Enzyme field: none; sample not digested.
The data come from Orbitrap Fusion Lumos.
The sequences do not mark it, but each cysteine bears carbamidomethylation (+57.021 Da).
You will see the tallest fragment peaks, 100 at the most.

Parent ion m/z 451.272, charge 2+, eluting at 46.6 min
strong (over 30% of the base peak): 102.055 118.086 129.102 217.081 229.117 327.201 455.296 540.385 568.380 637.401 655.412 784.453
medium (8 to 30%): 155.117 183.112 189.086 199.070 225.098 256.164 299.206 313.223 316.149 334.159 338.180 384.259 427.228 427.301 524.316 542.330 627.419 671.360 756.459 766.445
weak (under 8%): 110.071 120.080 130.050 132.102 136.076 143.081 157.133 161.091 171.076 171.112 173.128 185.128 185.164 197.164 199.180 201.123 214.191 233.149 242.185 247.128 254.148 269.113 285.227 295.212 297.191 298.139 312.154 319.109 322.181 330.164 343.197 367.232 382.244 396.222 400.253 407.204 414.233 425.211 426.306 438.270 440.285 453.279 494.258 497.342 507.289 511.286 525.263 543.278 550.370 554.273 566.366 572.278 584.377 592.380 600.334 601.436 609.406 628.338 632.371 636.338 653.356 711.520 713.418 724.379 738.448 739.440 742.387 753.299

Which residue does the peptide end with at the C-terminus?
V, that is, valine.

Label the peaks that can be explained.
102.055 [imm E], 118.086 [y1], 143.081 [int(AA)], 157.133 [int(LA-28)], 173.128 [int(IS-28)], 183.112 [int(IS-18)], 185.128 [int(LA)], 189.086 [int(SE-28)], 199.070 [int(SE-18)], 201.123 [int(IS)], 214.191 [a2], 217.081 [int(SE)], 229.117 [y2-18], 242.185 [b2], 247.128 [y2], 256.164 [int(LAA)], 285.227 [a3], 295.212 [b3-18], 312.154 [int(ISE-18)], 313.223 [b3], 316.149 [y3-18], 327.201 [int(LAAA)], 330.164 [int(ISE)], 334.159 [y3], 343.197 [int(AAIS)], 367.232 [b4-17], 384.259 [b4], 427.301 [a5], 438.270 [b5-17], 455.296 [b5], 540.385 [a6], 550.370 [b6-18], 568.380 [b6], 627.419 [a7], 637.401 [b7-18], 655.412 [b7], 756.459 [a8], 766.445 [b8-18], 784.453 [b8]

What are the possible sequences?
KLAAAISEV (99%)

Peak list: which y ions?
y1, y2 and y3.

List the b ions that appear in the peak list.
b2, b3, b4, b5, b6, b7 and b8.

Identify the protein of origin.
Calpastatin (CAST, P20810, Homo sapiens), residues 534 to 542.